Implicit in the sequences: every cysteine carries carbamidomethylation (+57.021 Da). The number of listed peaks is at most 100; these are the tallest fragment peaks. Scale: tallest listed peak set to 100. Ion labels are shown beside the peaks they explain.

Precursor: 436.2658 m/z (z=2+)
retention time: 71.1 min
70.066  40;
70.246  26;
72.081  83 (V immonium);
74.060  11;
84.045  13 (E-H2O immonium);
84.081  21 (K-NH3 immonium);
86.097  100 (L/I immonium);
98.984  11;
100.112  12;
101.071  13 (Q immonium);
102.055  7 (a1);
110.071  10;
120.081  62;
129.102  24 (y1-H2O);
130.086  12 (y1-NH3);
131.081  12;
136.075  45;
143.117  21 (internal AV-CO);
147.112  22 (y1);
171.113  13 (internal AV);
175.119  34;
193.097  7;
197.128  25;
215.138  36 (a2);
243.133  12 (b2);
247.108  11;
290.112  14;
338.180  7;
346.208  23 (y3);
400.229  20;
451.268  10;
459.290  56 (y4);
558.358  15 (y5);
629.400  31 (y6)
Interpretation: ELAVLAQK - almost certain
Modified residues: none; Monoisotopic mass: 870.5175 Da; Mass error: -0.5 ppm; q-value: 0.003; Stretches of unproven order: E1-L2, A6-Q7

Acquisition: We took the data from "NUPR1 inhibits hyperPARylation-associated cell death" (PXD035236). organism=Homo sapiens. Experimental condition: strain: MiaPaCa-2; material: cell lysate immunoprecipitate; treatment: glucose starvation; time: 24 h; extract: anti-GFP immunoprecipitation (GFP-Trap). The protease used was trypsin. For these measurements the instrument was Q Exactive Plus and fragmentation was done by HCD.